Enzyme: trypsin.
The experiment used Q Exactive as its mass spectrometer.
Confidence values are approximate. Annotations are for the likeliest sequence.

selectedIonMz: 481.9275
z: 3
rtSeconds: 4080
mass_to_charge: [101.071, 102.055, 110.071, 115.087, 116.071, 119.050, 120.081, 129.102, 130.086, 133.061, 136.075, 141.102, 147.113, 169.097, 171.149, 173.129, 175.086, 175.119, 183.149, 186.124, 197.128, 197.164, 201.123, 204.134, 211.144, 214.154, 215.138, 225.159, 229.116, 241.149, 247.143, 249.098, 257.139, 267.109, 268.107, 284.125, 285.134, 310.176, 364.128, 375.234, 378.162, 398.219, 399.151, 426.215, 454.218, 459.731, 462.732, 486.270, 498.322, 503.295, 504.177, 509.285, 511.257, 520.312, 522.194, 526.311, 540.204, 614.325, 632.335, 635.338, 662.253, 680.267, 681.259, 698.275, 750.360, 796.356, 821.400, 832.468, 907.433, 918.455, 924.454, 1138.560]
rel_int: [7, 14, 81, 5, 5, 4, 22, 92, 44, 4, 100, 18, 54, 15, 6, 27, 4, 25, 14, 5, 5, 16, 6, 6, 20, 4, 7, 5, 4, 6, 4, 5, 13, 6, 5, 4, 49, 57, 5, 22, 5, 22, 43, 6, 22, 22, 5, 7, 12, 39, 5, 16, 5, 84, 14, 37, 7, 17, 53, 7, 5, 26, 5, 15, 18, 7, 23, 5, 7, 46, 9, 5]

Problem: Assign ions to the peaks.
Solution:
ion	m/z
y1 +K	147.113
y2 +Y	310.176
y4 +PL	520.312
y5 +D	635.338
y6 +D	750.360
y7 +A	821.400
y8 +P	918.455
y8++	459.731
b4	526.311
b8	924.454
b8++	462.732
b9++ +P	511.257
y1-H2O	129.102
y1-NH3	130.086
b2-NH3	225.159
b3-H2O++	186.124
b4-NH3	509.285
b8-NH3	907.433
b8-NH3++	454.218
internal-PA-CO	141.102
internal-PA	169.097
internal-PL-CO	183.149
internal-PL	211.144
internal-FH-CO	257.139
internal-PAD	284.125
internal-FH	285.134
internal-IFH	398.219
internal-PADD	399.151
H immonium	110.071
F immonium	120.081
Y immonium	136.075

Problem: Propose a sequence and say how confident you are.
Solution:
1. KIFHPADDPLYK - confident, 99%
Likely also present: EHDSAASLEQSLR/3 at m/z 481.57, with y1 175.119, b2 267.109, y3 375.234, y4 503.295, b5 540.204, y5 632.335, b7 698.275